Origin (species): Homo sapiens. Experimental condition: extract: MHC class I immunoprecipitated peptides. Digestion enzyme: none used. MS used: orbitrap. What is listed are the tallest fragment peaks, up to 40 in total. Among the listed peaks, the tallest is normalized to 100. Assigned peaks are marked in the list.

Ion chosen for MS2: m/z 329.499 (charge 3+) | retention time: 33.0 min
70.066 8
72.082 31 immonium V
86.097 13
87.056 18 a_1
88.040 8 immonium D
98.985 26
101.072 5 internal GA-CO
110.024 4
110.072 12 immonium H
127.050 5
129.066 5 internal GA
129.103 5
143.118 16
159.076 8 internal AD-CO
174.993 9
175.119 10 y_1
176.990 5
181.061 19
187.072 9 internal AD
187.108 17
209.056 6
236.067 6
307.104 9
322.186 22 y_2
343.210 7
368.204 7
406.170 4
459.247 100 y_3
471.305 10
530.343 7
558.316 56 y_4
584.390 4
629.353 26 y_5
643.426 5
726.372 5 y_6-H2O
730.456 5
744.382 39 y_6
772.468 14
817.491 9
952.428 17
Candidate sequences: {"NGADAVHFR": 0.99}
PTMs: none
Bonds covered: 6 of 8
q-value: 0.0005
Source protein: HEAT repeat-containing protein 1 (HEATR1, Q9H583)
Measured neutral mass: 985.475 Da
Order not fixed by the main ion series: N1-A3
Probable second peptide in the scan: DVSTIKAPR/3 at m/z 329.53, with y_3 343.210, y_4 471.305, y_5 584.390, y_7 772.468